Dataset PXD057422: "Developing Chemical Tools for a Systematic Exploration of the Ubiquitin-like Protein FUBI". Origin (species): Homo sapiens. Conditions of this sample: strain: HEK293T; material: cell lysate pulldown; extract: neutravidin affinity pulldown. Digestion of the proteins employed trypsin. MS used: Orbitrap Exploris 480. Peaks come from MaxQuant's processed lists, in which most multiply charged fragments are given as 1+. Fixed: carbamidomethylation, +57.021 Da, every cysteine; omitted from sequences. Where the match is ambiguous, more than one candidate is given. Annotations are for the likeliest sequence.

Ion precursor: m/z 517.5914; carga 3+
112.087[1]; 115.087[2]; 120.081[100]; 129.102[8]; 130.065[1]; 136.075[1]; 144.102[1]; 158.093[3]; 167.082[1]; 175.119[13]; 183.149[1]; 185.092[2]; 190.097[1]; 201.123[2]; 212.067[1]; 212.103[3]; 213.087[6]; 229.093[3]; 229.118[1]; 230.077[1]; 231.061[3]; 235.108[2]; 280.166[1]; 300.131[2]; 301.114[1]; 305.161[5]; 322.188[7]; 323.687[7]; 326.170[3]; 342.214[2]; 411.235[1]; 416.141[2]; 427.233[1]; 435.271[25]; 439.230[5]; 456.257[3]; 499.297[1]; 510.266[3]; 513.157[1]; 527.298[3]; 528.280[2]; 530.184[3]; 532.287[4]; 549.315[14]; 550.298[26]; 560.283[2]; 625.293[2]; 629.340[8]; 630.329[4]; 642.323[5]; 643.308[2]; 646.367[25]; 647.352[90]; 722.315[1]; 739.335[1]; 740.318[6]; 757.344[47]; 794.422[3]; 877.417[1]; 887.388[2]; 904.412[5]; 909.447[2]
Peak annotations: 175.119: y1; 322.188: y2; 435.271: y3; 550.298: y4; 647.352: y5; 794.422: y6; 909.447: y7; 342.214: b3; 456.257: b4; 527.298: b5; 642.323: b6; 757.344: b7; 904.412: b8; 158.093: y1-NH3; 305.161: y2-NH3; 532.287: y4-H2O; 630.329: y5-NH3; 439.230: b4-NH3; 510.266: b5-NH3; 625.293: b6-NH3; 739.335: b7-H2O; 740.318: b7-NH3; 887.388: b8-NH3; 499.297: a5; 185.092: internal PN[Deamidated]-CO; 201.123: internal N[Deamidated]L-CO; 213.087: internal PN[Deamidated]; 229.093: internal NN; 229.118: internal N[Deamidated]L; 231.061: internal DD; 300.131: internal NNA; 301.114: internal NAD; 326.170: internal PN[Deamidated]L; 416.141: internal NADD; 112.087: imm. R-NH3; 120.081: imm. F
Candidate: KVNNADDFPN[Deamidated]LFR - 95%
Chemical formula: C69H103N19O22; Calculated mass: 1549.7525 Da; Mass error: -0.1 ppm; Matched intensity: 80%; Neutral mass: 1549.752 Da